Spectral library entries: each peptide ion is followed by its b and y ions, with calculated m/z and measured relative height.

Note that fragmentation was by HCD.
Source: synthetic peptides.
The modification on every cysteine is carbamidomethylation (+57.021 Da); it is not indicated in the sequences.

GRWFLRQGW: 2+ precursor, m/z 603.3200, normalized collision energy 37
806.431:100% y6,992.510:94% y7,205.097:58% y1,660.362:56% b5,
659.362:53% y5,408.735:44% b6(2+),547.278:40% b4,214.130:39% b2,
546.278:32% y4,262.119:28% y2,400.209:9% b3,472.764:9% b7(2+),
816.463:9% b6,501.275:7% b8(2+),390.177:5% y3,574.809:4% y8(2+)

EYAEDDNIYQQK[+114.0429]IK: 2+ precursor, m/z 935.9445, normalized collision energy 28
921.515:100% y6,758.452:31% y5,1378.696:26% y10,630.393:25% y4,
502.335:21% y3,293.113:20% b2,1034.599:20% y7,789.892:18% y12(2+),
1148.642:18% y8,1263.669:17% y9,260.197:14% y2,1507.739:14% y11,
147.113:13% y1,950.374:13% b8,364.150:12% b3,1578.776:9% y12,
837.290:7% b7,493.193:5% b4,754.373:5% y11(2+),608.220:4% b5,
723.247:4% b6,871.423:4% y13(2+),689.852:3% y10(2+),1113.437:3% b9,
862.892:2% b13(2+),632.338:1% y9(2+),1241.496:1% b10

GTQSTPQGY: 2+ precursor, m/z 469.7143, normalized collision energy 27
464.214:100% y4,239.103:69% y2,182.081:61% y1,565.262:20% y5,
159.076:12% b2,475.215:11% b5,374.167:10% b4,287.135:8% b3,
367.161:7% y3,757.348:5% b8,700.326:3% b7,652.294:2% y6

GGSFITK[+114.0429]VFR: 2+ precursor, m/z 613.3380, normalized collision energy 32
764.441:100% y5,877.525:53% y6,663.394:22% y4,421.256:15% y3,
322.187:12% y2,349.151:11% b4,1024.594:10% y7,175.119:9% y1,
202.082:8% b3,556.317:6% y8(2+),439.266:5% y6(2+),382.724:4% y5(2+),
512.801:4% y7(2+),462.235:3% b5,1111.626:2% y8,115.050:1% b2,
584.827:1% y9(2+),805.420:1% b7

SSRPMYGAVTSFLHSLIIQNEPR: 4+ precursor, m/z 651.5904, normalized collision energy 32
850.388:100% b8,827.949:71% y14(2+),643.316:62% y5,756.400:52% y6,
515.257:43% y4,272.172:42% y2,779.350:40% b7,1069.600:38% y9,
811.393:32% b15(2+),867.935:27% b16(2+),924.477:26% b17(2+),425.697:24% b8(2+),
777.425:24% y13(2+),758.396:22% y20(3+),869.484:21% y7,877.483:21% y15(2+),
949.456:21% b9,559.266:18% b5,982.568:17% y8,1206.659:17% y10,
390.179:16% b7(2+),603.833:16% y10(2+),722.329:15% b6,767.877:8% b14(2+),
175.119:7% y1,401.214:6% y3,475.232:6% b9(2+),331.172:5% b3

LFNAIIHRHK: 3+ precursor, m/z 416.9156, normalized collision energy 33
690.416:100% y5,577.332:90% y4,494.794:36% y8(2+),803.500:33% y6,
440.273:31% y3,568.328:26% y9(2+),147.113:24% y1,874.537:21% y7,
437.772:20% y7(2+),559.324:18% b5,289.169:16% y4(2+),345.712:16% y5(2+),
284.172:14% y2,402.254:14% y6(2+),261.160:9% b2,446.240:9% b4,
672.408:8% b6,375.203:5% b3,988.580:5% y8,405.237:2% b7(2+),
483.288:1% b8(2+)

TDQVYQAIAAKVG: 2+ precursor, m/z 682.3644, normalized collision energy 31
345.140:100% b3,920.520:64% y9,445.277:39% y5,303.203:37% y3,
444.209:35% b4,217.082:26% b2,374.240:24% y4,629.398:21% y7,
757.457:20% y8,1019.588:17% y10,558.361:16% y6,806.368:13% b7,
175.108:11% y2,607.272:8% b5,919.452:8% b8,1147.647:6% y11,
735.331:5% b6,990.489:5% b9,1061.526:5% b10

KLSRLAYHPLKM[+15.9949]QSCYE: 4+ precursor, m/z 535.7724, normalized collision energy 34
148.060:100% y1,485.285:61% b8(2+),311.124:38% y2,557.312:11% b14(3+),
969.563:8% b8,590.353:7% b10(2+),832.504:5% b7,416.756:4% b7(2+),
485.615:4% b12(3+),533.811:4% b9(2+),610.655:4% b15(3+),323.859:3% b8(3+),
586.260:3% y9(2+),654.401:3% b11(2+),242.186:2% b2,528.301:2% b13(3+),
671.329:2% y16(3+),727.919:2% b12(2+),791.948:2% b13(2+),835.464:2% b14(2+),
471.154:1% y3,669.441:1% b6,915.479:1% b15(2+)

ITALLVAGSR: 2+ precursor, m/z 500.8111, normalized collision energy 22
786.483:100% y8,489.278:87% y5,215.139:86% b2,602.362:81% y6,
390.210:51% y4,399.260:45% b4,319.172:35% y3,887.531:34% y9,
715.446:32% y7,286.176:28% b3,512.344:26% b5,611.413:16% b6,
175.119:12% y1,682.450:11% b7,393.745:9% y8(2+),301.685:4% y6(2+)

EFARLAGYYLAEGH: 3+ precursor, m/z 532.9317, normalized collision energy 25
413.178:100% y4,526.262:70% y5,689.325:27% y6,213.098:22% y2,
345.166:21% y6(2+),342.141:20% y3,263.635:19% y5(2+),156.077:16% y1,
908.462:16% b8,660.838:15% y12(2+),1071.526:10% b9,745.399:8% b7,
454.735:6% b8(2+),536.267:5% b9(2+),426.698:4% y7(2+),734.373:3% y13(2+),
207.093:2% y4(2+),277.118:2% b2,625.320:2% y11(2+),688.378:2% b6,
852.389:2% y7,344.692:1% b6(2+),592.809:1% b10(2+)

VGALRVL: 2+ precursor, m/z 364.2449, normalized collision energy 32
628.414:100% y6,571.393:19% y5,157.097:10% b2,500.355:9% y4,
387.271:5% y3,497.319:4% b5,228.134:1% b3